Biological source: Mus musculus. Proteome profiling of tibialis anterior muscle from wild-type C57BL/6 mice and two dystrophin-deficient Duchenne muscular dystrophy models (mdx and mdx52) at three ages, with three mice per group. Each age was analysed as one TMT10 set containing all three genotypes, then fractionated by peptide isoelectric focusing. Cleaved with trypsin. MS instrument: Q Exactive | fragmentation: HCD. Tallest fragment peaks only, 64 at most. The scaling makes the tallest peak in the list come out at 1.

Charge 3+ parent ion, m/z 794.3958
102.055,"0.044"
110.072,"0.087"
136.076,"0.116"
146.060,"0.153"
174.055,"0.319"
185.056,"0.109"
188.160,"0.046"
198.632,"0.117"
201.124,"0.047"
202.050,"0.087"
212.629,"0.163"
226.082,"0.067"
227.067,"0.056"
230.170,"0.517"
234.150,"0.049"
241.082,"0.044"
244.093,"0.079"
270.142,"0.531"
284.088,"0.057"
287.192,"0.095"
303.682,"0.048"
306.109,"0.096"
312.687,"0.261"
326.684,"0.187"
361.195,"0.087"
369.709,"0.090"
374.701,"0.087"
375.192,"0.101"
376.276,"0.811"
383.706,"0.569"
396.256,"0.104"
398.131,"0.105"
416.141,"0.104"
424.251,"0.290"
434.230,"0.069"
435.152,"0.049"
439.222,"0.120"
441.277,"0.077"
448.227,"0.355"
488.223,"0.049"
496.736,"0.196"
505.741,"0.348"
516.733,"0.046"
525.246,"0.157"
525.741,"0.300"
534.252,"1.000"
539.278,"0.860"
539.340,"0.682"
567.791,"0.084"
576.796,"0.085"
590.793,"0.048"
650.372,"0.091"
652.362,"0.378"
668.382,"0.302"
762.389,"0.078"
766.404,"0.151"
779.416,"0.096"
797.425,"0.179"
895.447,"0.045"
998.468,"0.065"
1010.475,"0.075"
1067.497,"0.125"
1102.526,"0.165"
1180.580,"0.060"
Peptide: (+229.16)-GHDLNEDGLVSW(+31.99)EEYK(+229.16), strong
Calculated monoisotopic mass: 2380.1589 Da
Precursor error: +2.8 ppm
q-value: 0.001
Protein: Calumenin (Calu, O35887)
Protein's organism: Mus musculus
Neutral mass: 2380.166 Da
Order not shown by the fragments: S11-W12
Ion assignments:
| m/z | ion |
|---|---|
| 102.055 | E immonium |
| 110.072 | H immonium |
| 136.076 | Y immonium |
| 212.629 | b2++ |
| 226.082 | int(NE-H2O) |
| 230.170 | whole tag |
| 244.093 | int(NE) |
| 270.142 | b3++ |
| 287.192 | b1+ |
| 306.109 | int(SW(+31.99)) |
| 326.684 | b4++ |
| 374.701 | b5-H2O++ |
| 375.192 | b5-NH3++ |
| 376.276 | y1+ |
| 383.706 | b5++ |
| 396.256 | a2+ |
| 416.141 | int(NEDG) |
| 424.251 | b2+ |
| 435.152 | int(SW(+31.99)E) |
| 439.222 | b6-H2O++ |
| 448.227 | b6++ |
| 496.736 | b7-H2O++ |
| 505.741 | b7++ |
| 525.246 | b8-H2O++ |
| 525.741 | b8-NH3++ |
| 534.252 | b8++ |
| 539.278 | b3+ |
| 539.340 | y2+ |
| 590.793 | b9++ |
| 650.372 | y3-H2O+ |
| 652.362 | b4+ |
| 668.382 | y3+ |
| 766.404 | b5+ |
| 779.416 | y4-H2O+ |
| 797.425 | y4+ |
| 895.447 | b6+ |
| 998.468 | y5-NH3+ |
| 1010.475 | b7+ |
| 1067.497 | b8+ |
| 1102.526 | y6+ |
| 1180.580 | b9+ |